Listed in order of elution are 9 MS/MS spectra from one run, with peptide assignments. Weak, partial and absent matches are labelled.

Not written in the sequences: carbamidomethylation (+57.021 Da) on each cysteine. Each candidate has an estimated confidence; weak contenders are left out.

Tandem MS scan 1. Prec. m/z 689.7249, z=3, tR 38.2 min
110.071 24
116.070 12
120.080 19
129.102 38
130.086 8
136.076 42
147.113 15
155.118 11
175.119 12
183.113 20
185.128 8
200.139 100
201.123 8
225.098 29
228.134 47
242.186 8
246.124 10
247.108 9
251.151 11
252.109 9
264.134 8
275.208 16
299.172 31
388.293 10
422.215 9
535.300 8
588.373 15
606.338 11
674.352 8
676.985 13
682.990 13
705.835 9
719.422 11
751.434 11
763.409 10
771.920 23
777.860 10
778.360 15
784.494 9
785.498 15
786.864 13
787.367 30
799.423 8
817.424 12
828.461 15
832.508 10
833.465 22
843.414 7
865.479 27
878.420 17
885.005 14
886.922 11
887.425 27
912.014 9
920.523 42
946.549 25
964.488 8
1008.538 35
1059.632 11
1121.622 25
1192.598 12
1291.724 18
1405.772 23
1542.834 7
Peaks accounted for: imm(H) (110.071) | y(1)-H2O (129.102) | y(1)-NH3 (130.086) | imm(Y) (136.076) | y(1) (147.113) | internal LA (185.128) | a(2) (200.139) | b(2) (228.134) | internal IK (242.186) | internal IH (251.151) | internal HN (252.109) | y(2) (275.208) | b(3) (299.172) | y(3) (388.293) | internal IHNG (422.215) | y(5) (588.373) | y(6) (751.434) | y(13)-NH3^2 (763.409) | y(13)^2 (771.920) | y(14)^2 (828.461) | b(8) (833.465) | y(7) (865.479) | y(15)^2 (885.005) | y(16)-NH3^2 (912.014) | y(16)^2 (920.523) | b(9) (946.549) | y(8) (1008.538) | b(10) (1059.632) | y(9) (1121.622) | y(11) (1291.724) | y(12) (1405.772) | y(13) (1542.834)
Hits:
  NLAIIHNGIIE[Methyl]NYAEIKK: 90%

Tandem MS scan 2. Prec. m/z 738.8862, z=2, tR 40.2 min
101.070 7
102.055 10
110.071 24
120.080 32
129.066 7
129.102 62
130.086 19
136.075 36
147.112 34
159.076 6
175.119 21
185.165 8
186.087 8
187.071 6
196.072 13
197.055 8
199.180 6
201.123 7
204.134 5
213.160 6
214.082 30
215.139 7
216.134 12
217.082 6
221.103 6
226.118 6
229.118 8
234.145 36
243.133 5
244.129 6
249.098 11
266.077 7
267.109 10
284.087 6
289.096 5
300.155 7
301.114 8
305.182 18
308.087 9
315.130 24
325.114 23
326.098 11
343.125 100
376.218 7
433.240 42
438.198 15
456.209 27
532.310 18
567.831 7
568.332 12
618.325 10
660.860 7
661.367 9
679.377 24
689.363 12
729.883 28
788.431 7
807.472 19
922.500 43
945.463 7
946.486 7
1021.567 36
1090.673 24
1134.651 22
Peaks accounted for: imm(E) (102.055) | imm(F) (120.080) | a(1) (129.066) | y(1)-H2O (129.102) | y(1)-NH3 (130.086) | y(1) (147.112) | internal AS (159.076) | internal LV-CO (185.165) | a(2) (186.087) | internal GE (187.071) | b(2)-H2O (196.072) | b(2)-NH3 (197.055) | internal LV (213.160) | b(2) (214.082) | internal EL-CO (215.139) | y(2)-H2O (216.134) | y(2) (234.145) | internal EL (243.133) | internal DK (244.129) | internal GEL (300.155) | y(3) (305.182) | a(3) (315.130) | b(3)-H2O (325.114) | b(3)-NH3 (326.098) | b(3) (343.125) | y(4) (376.218) | y(5) (433.240) | b(4)-H2O (438.198) | b(4) (456.209) | y(6) (532.310) | y(11)^2 (567.831) | y(13)^2 (660.860) | y(7)-H2O (661.367) | y(7) (679.377) | precursor-H2O^2 (729.883) | y(8) (807.472) | y(9) (922.500) | b(8) (945.463) | y(10) (1021.567) | y(11) (1134.651)
Hits:
  [Acetyl]-NGELVDKFVGAASK: 80%

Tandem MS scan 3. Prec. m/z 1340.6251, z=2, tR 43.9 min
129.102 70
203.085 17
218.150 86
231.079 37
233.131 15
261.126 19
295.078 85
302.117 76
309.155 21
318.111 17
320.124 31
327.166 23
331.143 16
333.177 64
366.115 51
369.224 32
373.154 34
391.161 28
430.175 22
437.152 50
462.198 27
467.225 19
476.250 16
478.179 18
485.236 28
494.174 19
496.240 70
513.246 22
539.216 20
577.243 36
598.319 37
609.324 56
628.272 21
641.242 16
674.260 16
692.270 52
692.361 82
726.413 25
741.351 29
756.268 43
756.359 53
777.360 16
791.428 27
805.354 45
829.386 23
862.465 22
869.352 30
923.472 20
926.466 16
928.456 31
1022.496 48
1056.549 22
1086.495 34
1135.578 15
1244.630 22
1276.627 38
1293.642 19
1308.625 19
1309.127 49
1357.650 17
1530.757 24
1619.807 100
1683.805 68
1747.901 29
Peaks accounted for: y(1)-H2O (129.102) | y(2) (218.150) | b(2) (295.078) | internal PTQ-H2O (309.155) | internal GFD (320.124) | internal PTQ (327.166) | internal CAV (331.143) | y(3) (333.177) | b(3) (366.115) | internal AGFD (391.161) | b(4) (437.152) | internal CAVM[Oxidation] (478.179) | internal PTQSA (485.236) | b(5) (494.174) | y(4) (496.240) | internal M[Oxidation]LYD (539.216) | internal PTQSAI (598.319) | y(5) (609.324) | b(6) (641.242) | y(6)-CH4SO (692.361) | b(7) (756.268) | y(6) (756.359) | y(7)-CH4SO (791.428) | y(8)-CH4SO (862.465) | b(8) (869.352) | y(8) (926.466) | y(9)-CH4SO (1022.496) | y(9) (1086.495) | y(10)-CH4SO (1135.578) | y(12)-CH4SO (1293.642) | precursor-CH4SO^2 (1308.625) | precursor-CH4SO^2 iso1 (1309.127) | y(12) (1357.650) | y(15)-CH4SO (1619.807) | y(15) (1683.805) | y(16)-CH4SO (1747.901)
Hits:
  M[Dioxidation]MAAGFDIKPTQSAICAVM[Oxidation]LYDAK: 60%
  MM[Dioxidation]AAGFDIKPTQSAICAVM[Oxidation]LYDAK: 30%
Positional isomers that this scan does not fully resolve.

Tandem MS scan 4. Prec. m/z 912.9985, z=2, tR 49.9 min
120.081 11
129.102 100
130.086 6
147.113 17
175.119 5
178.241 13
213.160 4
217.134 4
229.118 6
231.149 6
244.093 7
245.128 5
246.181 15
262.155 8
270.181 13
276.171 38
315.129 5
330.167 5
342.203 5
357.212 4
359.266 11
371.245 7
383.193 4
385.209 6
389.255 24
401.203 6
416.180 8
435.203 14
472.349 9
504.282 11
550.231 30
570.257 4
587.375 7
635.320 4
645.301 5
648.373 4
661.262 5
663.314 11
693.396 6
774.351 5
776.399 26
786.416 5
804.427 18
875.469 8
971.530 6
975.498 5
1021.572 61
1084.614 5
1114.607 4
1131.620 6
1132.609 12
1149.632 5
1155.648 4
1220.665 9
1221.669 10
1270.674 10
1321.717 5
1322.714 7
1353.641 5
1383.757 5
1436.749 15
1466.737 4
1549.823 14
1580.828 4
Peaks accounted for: imm(F) (120.081) | y(1)-H2O (129.102) | y(1)-NH3 (130.086) | y(1) (147.113) | internal LV (213.160) | internal PF-CO (217.134) | internal ID (229.118) | internal PF (245.128) | y(2) (246.181) | b(2) (276.171) | internal IDT (330.167) | internal DLL (342.203) | internal KID (357.212) | y(3) (359.266) | b(3)-H2O (371.245) | b(3) (389.255) | internal IDTA (401.203) | internal DTAQ (416.180) | internal PFW[Trp->Kynurenin] (435.203) | y(4) (472.349) | b(4) (504.282) | internal PFW[Trp->Kynurenin]D (550.231) | y(5) (587.375) | internal PFW[Trp->Kynurenin]DL (663.314) | internal PFW[Trp->Kynurenin]DLL (776.399) | b(7)-H2O (786.416) | b(7) (804.427) | y(8) (1021.572) | y(9)-H2O (1131.620) | y(9)-NH3 (1132.609) | y(9) (1149.632) | y(10) (1220.665) | y(10) iso1 (1221.669) | y(11) (1321.717) | y(11) iso1 (1322.714) | b(11) (1353.641) | y(12) (1436.749) | b(12) (1466.737) | y(13) (1549.823)
Hits:
  FKIDTAQPFW[Trp->Kynurenin]DLLVK: 85%

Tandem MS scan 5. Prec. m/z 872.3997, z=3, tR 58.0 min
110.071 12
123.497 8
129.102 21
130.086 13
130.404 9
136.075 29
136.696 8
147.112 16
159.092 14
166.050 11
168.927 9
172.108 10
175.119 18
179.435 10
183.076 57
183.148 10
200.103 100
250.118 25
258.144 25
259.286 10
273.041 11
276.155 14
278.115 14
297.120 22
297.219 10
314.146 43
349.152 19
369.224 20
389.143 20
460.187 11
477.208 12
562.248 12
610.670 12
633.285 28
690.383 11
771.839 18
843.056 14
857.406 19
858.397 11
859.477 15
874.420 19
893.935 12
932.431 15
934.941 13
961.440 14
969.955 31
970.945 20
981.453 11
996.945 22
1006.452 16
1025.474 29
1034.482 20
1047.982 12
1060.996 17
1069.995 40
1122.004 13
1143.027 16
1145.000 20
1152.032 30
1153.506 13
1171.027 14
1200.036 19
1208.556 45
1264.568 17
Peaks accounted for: y(1)-H2O (129.102) | y(1)-NH3 (130.086) | imm(Y) (136.075) | y(1) (147.112) | a(2) (172.108) | b(2)-NH3 (183.076) | b(2) (200.103) | internal NY-CO (250.118) | y(2)-H2O (258.144) | y(2) (276.155) | internal NY (278.115) | b(3)-NH3 (297.120) | b(3) (314.146) | internal NYA (349.152) | b(4)-NH3 (460.187) | b(4) (477.208) | y(5) (562.248) | y(6) (633.285) | y(8)-NH3 (857.406) | y(8) (874.420) | y(18)-NH3^2 (961.440) | y(18)^2 (969.955) | y(19)-H2O^2 (1025.474) | y(19)^2 (1034.482) | y(20)-H2O^2 (1060.996) | y(20)^2 (1069.995) | y(21)-NH3^2 (1143.027) | y(22)-NH3^2 (1200.036) | y(22)^2 (1208.556)
Hits:
  AQNYAEAANLLQSTLDQLAGNDEK and a calcium ion in place of two protons (+37.947 Da), position not fixed by the fragments: 40%

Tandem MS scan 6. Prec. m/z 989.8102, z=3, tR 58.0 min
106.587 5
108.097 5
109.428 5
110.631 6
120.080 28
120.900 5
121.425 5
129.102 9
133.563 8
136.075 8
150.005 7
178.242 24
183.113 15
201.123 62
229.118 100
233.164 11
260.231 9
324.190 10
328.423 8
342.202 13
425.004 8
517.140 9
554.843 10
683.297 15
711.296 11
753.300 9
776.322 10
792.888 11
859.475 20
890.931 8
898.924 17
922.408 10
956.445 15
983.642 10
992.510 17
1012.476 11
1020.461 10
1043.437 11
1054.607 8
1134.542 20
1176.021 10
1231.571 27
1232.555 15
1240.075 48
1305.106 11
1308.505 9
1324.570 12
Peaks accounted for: imm(F) (120.080) | y(1)-H2O (129.102) | a(2) (201.123) | b(2) (229.118) | b(3)-H2O (324.190) | b(3) (342.202) | internal PDNLEN (683.297) | y(14)^2 (792.888) | y(16)^2 (898.924) | y(9) (992.510) | y(18)^2 (1020.461) | y(22)-NH3^2 (1231.571) | y(22)^2 (1240.075) | y(23)-NH3^2 (1305.106)
Hits:
  EVIFPDNLENPDEVVNIGVQAFQQSK and a potassium ion in place of a proton (+37.956 Da), position not fixed by the fragments: 40%

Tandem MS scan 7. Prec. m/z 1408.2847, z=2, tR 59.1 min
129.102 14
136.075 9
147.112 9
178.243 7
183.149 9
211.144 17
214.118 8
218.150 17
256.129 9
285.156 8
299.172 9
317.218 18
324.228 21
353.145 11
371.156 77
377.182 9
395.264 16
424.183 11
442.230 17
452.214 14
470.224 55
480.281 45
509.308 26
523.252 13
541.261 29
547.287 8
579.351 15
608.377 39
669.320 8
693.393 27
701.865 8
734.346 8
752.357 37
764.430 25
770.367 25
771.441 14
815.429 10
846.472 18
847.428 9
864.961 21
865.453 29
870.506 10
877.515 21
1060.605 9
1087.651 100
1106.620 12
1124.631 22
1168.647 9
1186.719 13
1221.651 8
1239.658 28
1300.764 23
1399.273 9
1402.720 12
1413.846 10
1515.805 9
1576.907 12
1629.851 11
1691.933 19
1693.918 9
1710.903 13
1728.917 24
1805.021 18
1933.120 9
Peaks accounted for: y(1)-H2O (129.102) | imm(Y) (136.075) | y(1) (147.112) | internal PI-CO (183.149) | internal PI (211.144) | internal NV (214.118) | y(2) (218.150) | b(3) (256.129) | internal ANV (285.156) | internal VAQ (299.172) | y(3) (317.218) | internal PIL (324.228) | b(4)-H2O (353.145) | b(4) (371.156) | internal NVY (377.182) | internal PILA (395.264) | a(5) (442.230) | b(5)-H2O (452.214) | b(5) (470.224) | y(4) (480.281) | internal PILAN (509.308) | b(6)-H2O (523.252) | b(6) (541.261) | y(5) (579.351) | internal PILANV (608.377) | b(7) (669.320) | y(6) (693.393) | b(13)^2 (701.865) | b(8)-H2O (752.357) | y(7) (764.430) | b(8) (770.367) | b(15)^2 (815.429) | y(15)^2 (846.472) | b(16)^2 (864.961) | y(8) (877.515) | y(10) (1087.651) | b(11)-H2O (1106.620) | b(11) (1124.631) | b(22)^2 (1168.647) | y(11) (1186.719) | b(12)-H2O (1221.651) | b(12) (1239.658) | y(12) (1300.764) | precursor-H2O^2 (1399.273) | b(13) (1402.720) | y(13) (1413.846) | b(14) (1515.805) | y(14) (1576.907) | b(15) (1629.851) | y(15) (1691.933) | b(16)-H2O (1710.903) | b(16) (1728.917) | y(16) (1805.021) | y(17) (1933.120)
Hits:
  [Acetyl]-GGVDVAQTLKLDYINVPILANVYVAK: 75%

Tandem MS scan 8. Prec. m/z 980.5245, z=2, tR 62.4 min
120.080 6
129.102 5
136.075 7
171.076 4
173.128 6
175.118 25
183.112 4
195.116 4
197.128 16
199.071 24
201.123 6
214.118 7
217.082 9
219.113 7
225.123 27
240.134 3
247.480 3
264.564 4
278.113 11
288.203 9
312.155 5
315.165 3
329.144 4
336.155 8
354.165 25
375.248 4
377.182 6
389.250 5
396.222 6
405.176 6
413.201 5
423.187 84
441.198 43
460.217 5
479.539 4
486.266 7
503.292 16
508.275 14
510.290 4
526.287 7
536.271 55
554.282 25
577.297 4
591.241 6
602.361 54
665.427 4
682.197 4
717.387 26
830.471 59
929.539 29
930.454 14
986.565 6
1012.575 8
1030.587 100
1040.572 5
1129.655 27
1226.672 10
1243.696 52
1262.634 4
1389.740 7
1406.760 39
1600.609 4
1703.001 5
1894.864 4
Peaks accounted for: imm(Y) (136.075) | internal SL-CO (173.128) | y(1) (175.118) | internal SL-H2O (183.112) | a(2) (197.128) | internal ES-H2O (199.071) | internal SL (201.123) | internal NV (214.118) | internal ES (217.082) | b(2) (225.123) | internal YN (278.113) | y(2) (288.203) | internal NVT (315.165) | internal DVN (329.144) | b(3)-H2O (336.155) | b(3) (354.165) | internal YNV (377.182) | y(3) (389.250) | a(4) (413.201) | b(4)-H2O (423.187) | b(4) (441.198) | y(4)-NH3 (486.266) | y(4) (503.292) | a(5) (526.287) | b(5)-H2O (536.271) | b(5) (554.282) | y(5) (602.361) | y(6) (717.387) | y(7) (830.471) | y(8) (929.539) | b(8) (930.454) | y(9)-H2O (1012.575) | y(9) (1030.587) | y(10) (1129.655) | y(11)-NH3 (1226.672) | y(11) (1243.696) | y(12)-NH3 (1389.740) | y(12) (1406.760)
Hits:
  [Glu->pyro-Glu]-EIESLYNVTVLDVNTIR: 75%

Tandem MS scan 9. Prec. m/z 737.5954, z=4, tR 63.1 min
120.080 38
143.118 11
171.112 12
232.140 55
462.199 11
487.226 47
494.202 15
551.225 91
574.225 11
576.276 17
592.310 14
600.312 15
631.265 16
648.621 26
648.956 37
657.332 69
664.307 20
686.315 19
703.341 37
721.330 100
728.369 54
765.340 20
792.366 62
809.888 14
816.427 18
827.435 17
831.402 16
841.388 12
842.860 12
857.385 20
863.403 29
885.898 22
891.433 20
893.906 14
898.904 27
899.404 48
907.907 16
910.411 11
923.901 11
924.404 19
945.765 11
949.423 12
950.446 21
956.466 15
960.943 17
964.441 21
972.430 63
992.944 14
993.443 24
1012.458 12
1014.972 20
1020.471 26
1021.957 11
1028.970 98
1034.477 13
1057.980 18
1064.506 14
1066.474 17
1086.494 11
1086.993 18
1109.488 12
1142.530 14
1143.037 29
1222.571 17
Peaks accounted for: no ion series assigned
Hits: not identified

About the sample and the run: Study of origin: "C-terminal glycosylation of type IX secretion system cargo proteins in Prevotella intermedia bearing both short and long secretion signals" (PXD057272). Taxon: Prevotella intermedia ATCC 25611 = DSM 20706. Sample conditions: strain: ATCC 25611; medium: brain-heart infusion and tryptic soy broth with hemin, vitamin K and cysteine; time: 24 h growth. Proteolysis: trypsin. The instrument used was Orbitrap Fusion Lumos.